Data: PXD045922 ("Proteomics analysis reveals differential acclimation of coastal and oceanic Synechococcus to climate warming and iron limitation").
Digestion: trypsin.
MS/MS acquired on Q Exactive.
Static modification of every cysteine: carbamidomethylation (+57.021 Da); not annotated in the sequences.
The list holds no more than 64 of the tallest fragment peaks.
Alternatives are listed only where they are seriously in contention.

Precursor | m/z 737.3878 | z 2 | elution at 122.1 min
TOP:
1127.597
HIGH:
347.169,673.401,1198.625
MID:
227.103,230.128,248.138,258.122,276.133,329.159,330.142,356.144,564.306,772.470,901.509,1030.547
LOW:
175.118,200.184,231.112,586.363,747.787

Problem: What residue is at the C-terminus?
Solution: It is arginine (R).

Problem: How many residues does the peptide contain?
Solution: 13 amino acid residues.

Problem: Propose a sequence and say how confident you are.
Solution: QFAPEEVSAQVLR (0.99)

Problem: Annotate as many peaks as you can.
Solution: y1 = 175.118, y5 = 586.363, y6 = 673.401, y7 = 772.470, y8 = 901.509, y9 = 1030.547, y10 = 1127.597, y10²⁺ = 564.306, y11 = 1198.625, b2 = 276.133, b3 = 347.169, b2-H2O = 258.122, b3-H2O = 329.159, b3-NH3 = 330.142, a2 = 248.138, internal PE = 227.103, internal PEE = 356.144